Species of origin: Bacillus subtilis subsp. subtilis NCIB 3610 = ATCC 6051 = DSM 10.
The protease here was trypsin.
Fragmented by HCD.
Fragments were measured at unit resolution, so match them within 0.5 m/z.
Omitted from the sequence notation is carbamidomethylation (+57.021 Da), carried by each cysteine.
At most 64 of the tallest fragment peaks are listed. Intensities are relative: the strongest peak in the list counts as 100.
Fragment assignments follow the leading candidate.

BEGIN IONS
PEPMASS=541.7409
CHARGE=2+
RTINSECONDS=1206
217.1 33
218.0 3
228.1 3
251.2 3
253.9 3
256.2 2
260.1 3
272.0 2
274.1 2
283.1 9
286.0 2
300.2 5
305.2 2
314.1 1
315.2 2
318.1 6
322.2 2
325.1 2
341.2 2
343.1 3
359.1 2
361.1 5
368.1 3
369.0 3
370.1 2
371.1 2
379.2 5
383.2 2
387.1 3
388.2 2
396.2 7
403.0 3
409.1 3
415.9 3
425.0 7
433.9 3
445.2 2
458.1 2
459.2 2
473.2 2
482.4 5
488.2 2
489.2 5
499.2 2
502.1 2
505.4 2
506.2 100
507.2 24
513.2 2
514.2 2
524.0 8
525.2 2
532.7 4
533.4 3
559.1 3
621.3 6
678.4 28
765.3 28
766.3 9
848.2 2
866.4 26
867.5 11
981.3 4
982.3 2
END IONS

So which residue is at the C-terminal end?
Arginine, i.e. R.

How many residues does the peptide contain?
It has 10 residues.

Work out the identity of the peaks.
m/z 217.1: b2
m/z 300.2: b3-H2O
m/z 318.1: b3
m/z 387.1: b4-H2O
m/z 409.1: y3
m/z 488.2: y4-H2O
m/z 489.2: y4-NH3
m/z 506.2: y4
m/z 507.2: y4 iso1
m/z 532.7: precursor-H2O²⁺
m/z 559.1: b6-H2O
m/z 621.3: y5
m/z 678.4: y6
m/z 765.3: y7
m/z 766.3: y7 iso1
m/z 866.4: y8
m/z 867.5: y8 iso1
m/z 981.3: y9
m/z 982.3: y9 iso1

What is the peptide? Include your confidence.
{"TDTSGDPSFR": "99%"}